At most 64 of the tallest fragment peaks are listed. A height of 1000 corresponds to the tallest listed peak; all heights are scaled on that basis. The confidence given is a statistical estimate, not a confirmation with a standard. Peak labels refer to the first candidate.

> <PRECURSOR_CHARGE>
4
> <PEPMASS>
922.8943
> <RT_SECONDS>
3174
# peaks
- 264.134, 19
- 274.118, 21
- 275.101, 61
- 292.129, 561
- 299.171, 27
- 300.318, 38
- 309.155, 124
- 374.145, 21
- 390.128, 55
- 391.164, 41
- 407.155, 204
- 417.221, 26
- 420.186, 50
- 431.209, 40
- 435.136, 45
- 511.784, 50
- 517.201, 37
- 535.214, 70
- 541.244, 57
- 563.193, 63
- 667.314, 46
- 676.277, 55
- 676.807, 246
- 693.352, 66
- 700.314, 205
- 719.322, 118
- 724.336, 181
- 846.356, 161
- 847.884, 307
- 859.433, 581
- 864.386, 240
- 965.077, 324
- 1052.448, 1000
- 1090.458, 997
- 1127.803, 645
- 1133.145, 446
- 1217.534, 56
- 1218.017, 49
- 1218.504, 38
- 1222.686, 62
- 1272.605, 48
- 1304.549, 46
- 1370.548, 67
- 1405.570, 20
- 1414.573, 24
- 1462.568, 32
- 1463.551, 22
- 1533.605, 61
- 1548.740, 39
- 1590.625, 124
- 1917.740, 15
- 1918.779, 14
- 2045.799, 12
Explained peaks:
a3+ 264.134
b3-H2O+ 274.118
b3+ 292.129
int(YQD) 407.155
y4+ 417.221
b4+ 420.186
b5-H2O+ 517.201
b5+ 535.214
y10++ 541.244
y6+ 667.314
y12++ 676.807
y20+++ 700.314
y21+++ 719.322
y7+ 724.336
y16++ 847.884
y27+++ 965.077
y30+++ 1090.458
y31+++ 1133.145
y23++ 1217.534
b24++ 1304.549
b12+ 1370.548
b26-H2O++ 1405.570
b26++ 1414.573
b13+ 1533.605
b14+ 1590.625
Best hit: GAYQDFNGMDRDYGPGSYGGLDRDYGHGSYGGQR
Estimated probability: 90%
Formula: C157H218N48O55S
Theoretical neutral mass: 3687.5458 Da
Precursor error: +0.6 ppm
Matched intensity: 54%
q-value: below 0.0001
Order not fixed by the main ion series: G1-Y3, F6-N7, G8-R11, P15-Y18, G19-D22, R23-D24, Y25-G26, S29-Y30, G31-R34

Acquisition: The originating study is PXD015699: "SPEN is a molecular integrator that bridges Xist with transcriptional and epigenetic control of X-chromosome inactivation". The sample was sourced from Mus musculus. Recorded for this sample: material: nuclear extract; extract: GFP-trap immunoprecipitate. The enzyme used for digestion was trypsin. Spectra were recorded on Q Exactive HF-X using HCD fragmentation.